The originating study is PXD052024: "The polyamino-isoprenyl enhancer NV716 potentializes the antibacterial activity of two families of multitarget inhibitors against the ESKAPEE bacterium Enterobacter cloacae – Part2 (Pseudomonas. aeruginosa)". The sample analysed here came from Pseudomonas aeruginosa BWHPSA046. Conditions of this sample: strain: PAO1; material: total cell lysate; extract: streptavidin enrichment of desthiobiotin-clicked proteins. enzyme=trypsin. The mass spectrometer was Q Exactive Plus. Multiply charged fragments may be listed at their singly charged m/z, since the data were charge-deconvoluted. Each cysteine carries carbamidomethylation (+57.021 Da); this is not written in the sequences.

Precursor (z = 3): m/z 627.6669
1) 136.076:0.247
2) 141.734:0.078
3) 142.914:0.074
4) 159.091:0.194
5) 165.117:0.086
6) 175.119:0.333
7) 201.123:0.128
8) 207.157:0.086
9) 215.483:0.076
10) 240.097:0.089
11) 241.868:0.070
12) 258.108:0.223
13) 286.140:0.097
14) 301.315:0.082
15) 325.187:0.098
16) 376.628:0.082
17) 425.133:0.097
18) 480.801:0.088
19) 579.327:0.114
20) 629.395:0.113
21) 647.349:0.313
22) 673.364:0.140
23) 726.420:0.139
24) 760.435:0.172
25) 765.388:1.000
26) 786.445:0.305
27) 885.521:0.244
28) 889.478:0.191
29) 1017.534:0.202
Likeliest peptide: YREVVLEQVGEQLYR, 99%
Modifications: none
Molecular formula: C84H133N23O26
Calculated monoisotopic mass: 1879.9792 Da
Precursor error: -0.2 ppm
Intensity explained: 58%
Protein match: Nicotinate phosphoribosyltransferase 1 (pncB1, Q9HUP4)
Protein's organism: Pseudomonas aeruginosa
Order not shown by the fragments: Y1-V5, G10-E11, Q12-Y14
Annotation:
1) 136.076:0.247 = immonium Y
2) 141.734:0.078 = n/a
3) 142.914:0.074 = n/a
4) 159.091:0.194 = n/a
5) 165.117:0.086 = n/a
6) 175.119:0.333 = y1+
7) 201.123:0.128 = n/a
8) 207.157:0.086 = n/a
9) 215.483:0.076 = n/a
10) 240.097:0.089 = int. EQ-H2O
11) 241.868:0.070 = n/a
12) 258.108:0.223 = int. EQ
13) 286.140:0.097 = int. VGE
14) 301.315:0.082 = n/a
15) 325.187:0.098 = n/a
16) 376.628:0.082 = n/a
17) 425.133:0.097 = n/a
18) 480.801:0.088 = n/a
19) 579.327:0.114 = y4+
20) 629.395:0.113 = n/a
21) 647.349:0.313 = b5+
22) 673.364:0.140 = n/a
23) 726.420:0.139 = n/a
24) 760.435:0.172 = b6+
25) 765.388:1.000 = y6+
26) 786.445:0.305 = n/a
27) 885.521:0.244 = n/a
28) 889.478:0.191 = b7+
29) 1017.534:0.202 = b8+